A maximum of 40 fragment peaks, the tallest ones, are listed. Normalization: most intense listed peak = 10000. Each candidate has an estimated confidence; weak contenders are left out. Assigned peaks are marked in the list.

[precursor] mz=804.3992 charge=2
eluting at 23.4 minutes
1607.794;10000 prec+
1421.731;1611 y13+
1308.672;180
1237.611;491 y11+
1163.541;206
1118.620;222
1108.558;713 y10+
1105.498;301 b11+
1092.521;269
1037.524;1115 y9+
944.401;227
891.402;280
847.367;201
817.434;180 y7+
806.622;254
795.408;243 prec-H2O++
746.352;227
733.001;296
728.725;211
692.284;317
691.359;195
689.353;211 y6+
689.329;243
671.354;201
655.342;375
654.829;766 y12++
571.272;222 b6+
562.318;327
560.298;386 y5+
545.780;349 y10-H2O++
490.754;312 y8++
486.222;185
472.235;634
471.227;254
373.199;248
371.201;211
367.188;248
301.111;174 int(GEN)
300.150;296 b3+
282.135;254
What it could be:
* DALAEAGYKEGENLK: very high, 99%
Molecular formula: C69H110N18O26
Backbone bonds with an ion: 10 of 14
Protein: ABC transporter, periplasmic substrate-binding protein, hypothetical (BruAb1_2028, Q57AK5)
Position in protein: 49-63
Protein's organism: Brucella abortus
Measured neutral mass: 1606.784 Da
Order not fixed by the main ion series: D1-A2, E12-K15

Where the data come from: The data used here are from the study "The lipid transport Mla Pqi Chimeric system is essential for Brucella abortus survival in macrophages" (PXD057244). The sample originates from Brucella abortus. Cells lysed with DDM buffer and sonicated; avidin blocking; MpcA-StrepTag affinity purification on MagStrep XT beads; FASP tryptic digestion; LC-MS/MS on a timsTOF Pro. Experimental condition: material: cell lysate; extract: Strep-tag affinity pull-down of MpcA (MagStrep XT beads). Digest: trypsin. Instrument: timsTOF Pro.